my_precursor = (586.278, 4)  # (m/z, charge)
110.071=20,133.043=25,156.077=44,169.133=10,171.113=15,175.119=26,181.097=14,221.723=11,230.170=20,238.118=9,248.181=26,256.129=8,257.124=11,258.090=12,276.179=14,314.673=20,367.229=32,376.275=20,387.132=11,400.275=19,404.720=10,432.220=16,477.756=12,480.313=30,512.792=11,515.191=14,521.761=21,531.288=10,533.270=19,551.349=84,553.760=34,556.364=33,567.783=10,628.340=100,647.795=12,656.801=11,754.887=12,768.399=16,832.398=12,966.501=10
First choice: [TMT6plex]-HIAPC[Carbamidomethyl]EQSC[Carbamidomethyl]PTGM[Oxidation]PVQER
Reliability: 0.99
Modified residues: a TMT 6/10/11-plex tag on the N-terminus, carbamidomethylation on C5, carbamidomethylation on C9 and oxidation on M13
Cleavages seen: 11 of 17
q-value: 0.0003
Observed mass: 2341.083 Da
Peak labels:
175.119: y1
432.220: y3
531.288: y4
628.340: y5
314.673: y5++
832.398: y7
367.229: b1
480.313: b2
551.349: b3
276.179: b3++
404.720: b5++
533.270: b7++
656.801: b9++
768.399: y7-CH4SO
966.501: y9-CH4SO
567.783: b8-H2O++
647.795: b9-H2O++
238.118: internal PTG-H2O
256.129: internal PTG
258.090: internal PC[Carbamidomethyl]
387.132: internal PC[Carbamidomethyl]E
515.191: internal PC[Carbamidomethyl]EQ
110.071: imm(H)
133.043: imm(C(cam))
230.170: tag ion

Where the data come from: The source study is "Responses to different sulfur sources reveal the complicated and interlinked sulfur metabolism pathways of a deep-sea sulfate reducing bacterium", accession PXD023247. The sample is from Oceanidesulfovibrio marinus. Proteins were proteolysed with trypsin. The measurements used Q Exactive Plus as the mass spectrometer and HCD for fragmentation.